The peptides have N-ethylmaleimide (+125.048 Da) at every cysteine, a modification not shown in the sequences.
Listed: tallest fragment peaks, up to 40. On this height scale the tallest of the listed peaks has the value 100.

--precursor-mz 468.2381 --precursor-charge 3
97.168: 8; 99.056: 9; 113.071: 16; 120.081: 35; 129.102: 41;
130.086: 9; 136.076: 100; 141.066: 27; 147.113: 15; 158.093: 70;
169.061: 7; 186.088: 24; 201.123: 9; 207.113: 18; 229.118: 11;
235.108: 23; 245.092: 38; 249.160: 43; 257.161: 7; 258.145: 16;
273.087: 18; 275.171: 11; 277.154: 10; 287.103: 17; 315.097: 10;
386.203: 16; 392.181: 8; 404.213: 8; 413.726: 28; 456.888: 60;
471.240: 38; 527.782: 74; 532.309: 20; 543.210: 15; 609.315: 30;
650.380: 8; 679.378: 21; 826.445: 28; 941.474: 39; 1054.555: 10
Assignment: NAYLDFFKEQK
Conf.: very strong, 99%
Theoretical neutral mass: 1401.6929 Da; Mass error: -0.3 ppm; Intensity explained: 77%; Cleavages seen: 9 of 10; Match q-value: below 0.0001; Protein: Alanine--tRNA ligase, cytoplasmic (AlaRS, Q9VLM8); Species: Drosophila melanogaster; Measured neutral mass: 1401.692 Da; Order not shown by the fragments: N1-A2
Peak labels: 120.08 [imm. F] | 129.10 [y1-H2O] | 130.09 [y1-NH3] | 136.08 [imm. Y] | 147.11 [y1] | 158.09 [a2] | 169.06 [b2-NH3] | 186.09 [b2] | 201.12 [int(LD-CO)] | 207.11 [int(AY-CO)] | 229.12 [int(LD)] | 235.11 [int(AY)] | 249.16 [int(YL-CO)] | 257.16 [y2-H2O] | 258.15 [y2-NH3] | 275.17 [y2] | 277.15 [int(YL)] | 386.20 [y3-H2O] | 392.18 [int(YLD)] | 404.21 [y3] | 413.73 [y6^2+] | 471.24 [y7^2+] | 527.78 [y8^2+] | 532.31 [y4] | 609.32 [y9^2+] | 679.38 [y5] | 826.45 [y6] | 941.47 [y7] | 1054.56 [y8]

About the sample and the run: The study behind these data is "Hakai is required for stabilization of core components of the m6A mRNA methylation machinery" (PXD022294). Sample species: Drosophila melanogaster. Experimental condition: strain: S2R+; material: cells; genotype: control knockdown (lacZ dsRNA). Peptides were generated by digestion with trypsin. Run on Q Exactive Plus, fragmented with HCD.